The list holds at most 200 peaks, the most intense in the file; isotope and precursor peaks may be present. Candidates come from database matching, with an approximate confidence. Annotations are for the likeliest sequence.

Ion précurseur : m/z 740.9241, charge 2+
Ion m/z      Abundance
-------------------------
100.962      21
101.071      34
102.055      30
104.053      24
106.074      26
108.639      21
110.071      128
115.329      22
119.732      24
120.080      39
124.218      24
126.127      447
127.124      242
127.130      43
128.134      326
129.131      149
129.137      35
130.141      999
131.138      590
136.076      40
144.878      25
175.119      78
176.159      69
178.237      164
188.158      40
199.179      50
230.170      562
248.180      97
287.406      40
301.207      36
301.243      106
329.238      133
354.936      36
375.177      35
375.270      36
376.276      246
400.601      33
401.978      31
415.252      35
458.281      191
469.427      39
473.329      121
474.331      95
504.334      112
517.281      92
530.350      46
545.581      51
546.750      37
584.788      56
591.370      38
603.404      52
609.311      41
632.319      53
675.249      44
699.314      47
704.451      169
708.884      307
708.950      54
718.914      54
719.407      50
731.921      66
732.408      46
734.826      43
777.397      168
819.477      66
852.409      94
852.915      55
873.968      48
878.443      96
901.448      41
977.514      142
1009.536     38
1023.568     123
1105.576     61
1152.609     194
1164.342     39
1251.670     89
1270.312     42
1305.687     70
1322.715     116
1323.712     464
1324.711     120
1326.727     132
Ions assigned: y1 +K(tmt) (376.28), y2 +Q (504.33), y3 +V (603.40), y4 +T (704.45), y5 +D (819.48), y7 +GF (1023.57), y8 +E (1152.61), b1 +(tmt)-V (329.24), b2 +E (458.28), b5 +GFD (777.40), b6 +T (878.44), b7 +V (977.51), b8 +Q (1105.58), a1 (301.24), parent-H2O(2+) (731.92), parent-NH3(2+) (732.41), imm. Q (101.07), imm. E (102.06), imm. F (120.08), cleaved tag (230.17), reporter ion (126.13), reporter ion (127.12), reporter ion (127.13), reporter ion (128.13), reporter ion (129.13), reporter ion (129.14), reporter ion (130.14), reporter ion (131.14)
Candidate sequences: {"(tmt)-VEGFDTVQK(tmt)": 0.99}
Precursor mass error: -0.2 ppm; Intensity explained: 59%; Backbone bonds with an ion: 7 of 8; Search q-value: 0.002; Protein match: Perilipin (PLIN2, A0ABI7YFT5); Position in protein: 205-213; Neutral mass: 1479.834 Da

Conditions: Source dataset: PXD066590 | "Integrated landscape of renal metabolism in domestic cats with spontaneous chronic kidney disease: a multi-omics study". Sample source (organism): Felis catus. Conditions of this sample: material: kidney cortex. The peptides result from digestion with trypsin. Analysis was carried out on Orbitrap Fusion Lumos.